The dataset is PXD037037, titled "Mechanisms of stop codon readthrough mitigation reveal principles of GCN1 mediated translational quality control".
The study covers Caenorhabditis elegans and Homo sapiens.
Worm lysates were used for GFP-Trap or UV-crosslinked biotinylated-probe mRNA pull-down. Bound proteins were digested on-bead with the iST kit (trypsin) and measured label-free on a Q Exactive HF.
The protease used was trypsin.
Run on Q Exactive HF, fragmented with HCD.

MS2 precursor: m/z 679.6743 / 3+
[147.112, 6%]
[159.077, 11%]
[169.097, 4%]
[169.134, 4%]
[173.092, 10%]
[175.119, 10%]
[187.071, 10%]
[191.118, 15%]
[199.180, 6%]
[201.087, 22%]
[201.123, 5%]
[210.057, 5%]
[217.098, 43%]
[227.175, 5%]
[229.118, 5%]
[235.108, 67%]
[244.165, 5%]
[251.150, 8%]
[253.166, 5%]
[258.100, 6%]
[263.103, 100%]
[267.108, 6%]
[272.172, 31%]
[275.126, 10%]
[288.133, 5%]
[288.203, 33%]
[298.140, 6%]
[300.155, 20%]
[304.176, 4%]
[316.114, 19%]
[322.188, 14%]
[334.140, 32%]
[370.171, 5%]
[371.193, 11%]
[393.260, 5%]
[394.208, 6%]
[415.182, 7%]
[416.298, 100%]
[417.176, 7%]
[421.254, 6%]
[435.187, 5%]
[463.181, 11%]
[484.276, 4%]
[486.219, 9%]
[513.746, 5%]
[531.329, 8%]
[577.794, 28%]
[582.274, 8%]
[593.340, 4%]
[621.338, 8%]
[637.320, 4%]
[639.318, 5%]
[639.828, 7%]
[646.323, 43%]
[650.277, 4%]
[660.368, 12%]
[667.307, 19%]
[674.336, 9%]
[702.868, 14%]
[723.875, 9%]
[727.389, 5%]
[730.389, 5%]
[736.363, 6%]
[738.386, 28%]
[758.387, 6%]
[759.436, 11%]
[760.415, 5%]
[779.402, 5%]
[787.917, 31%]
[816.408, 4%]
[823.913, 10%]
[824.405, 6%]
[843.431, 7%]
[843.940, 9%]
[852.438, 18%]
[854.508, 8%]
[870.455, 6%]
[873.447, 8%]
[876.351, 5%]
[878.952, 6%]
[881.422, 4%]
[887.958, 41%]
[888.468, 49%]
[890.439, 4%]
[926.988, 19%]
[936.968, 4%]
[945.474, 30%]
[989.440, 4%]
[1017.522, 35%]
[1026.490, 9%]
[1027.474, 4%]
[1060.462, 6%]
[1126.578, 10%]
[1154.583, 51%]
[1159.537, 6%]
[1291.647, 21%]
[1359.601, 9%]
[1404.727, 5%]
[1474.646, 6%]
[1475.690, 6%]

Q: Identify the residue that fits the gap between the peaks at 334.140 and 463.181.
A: The spacing comes out at 129.041. That corresponds to glutamate (E), residue mass 129.043.

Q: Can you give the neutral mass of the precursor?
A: 2036.001 Da. Working: subtract the proton mass 1.00728 from the m/z, then multiply by 3.

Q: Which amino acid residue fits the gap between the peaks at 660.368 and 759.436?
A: A gap of 99.068 fits valine (V), residue mass 99.068.

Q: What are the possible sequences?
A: FDAEVALHHEEVEDLRK (secure, 99%)

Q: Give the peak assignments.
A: 263.103: b2, 416.298: y3, 235.108: a2, 1154.583: y9, 888.468: y7, 646.323: y10^2, 887.958: y15^2, 1017.522: y8, 334.140: b3, 787.917: y13^2, 945.474: y16^2, 738.386: y12^2, 577.794: y9^2, 201.087: internal AE, 1291.647: y10, 300.155: internal AEV, 316.114: internal DAE, 852.438: y14^2, 322.188: internal ALH, 702.868: y11^2, 660.368: y5, 463.181: b4, 371.193: internal AEVA, 759.436: y6, 159.077: internal DA-CO, 173.092: internal AE-CO, 187.071: internal DA, 275.126: internal HH, 843.940: y14-H2O^2+i, 251.150: internal LH, 531.329: y4, 415.182: internal DAEV, 843.431: y14-H2O^2, 267.108: internal HE, 878.952: y15-H2O^2, 421.254: internal VALH, 147.112: y1, 201.123: internal EV-CO, 435.187: a4, 1404.727: y11, 229.118: internal EV, 779.402: y13-NH3^2, 637.320: y10-H2O^2, 936.968: y16-NH3^2

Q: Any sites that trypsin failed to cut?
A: After R16; 1 in total.

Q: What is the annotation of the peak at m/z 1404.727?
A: m/z 1404.727 is labelled y11, which refers to the last 11 residues (LHHEEVEDLRK), charge 1+.

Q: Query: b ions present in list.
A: b2, b3 and b4.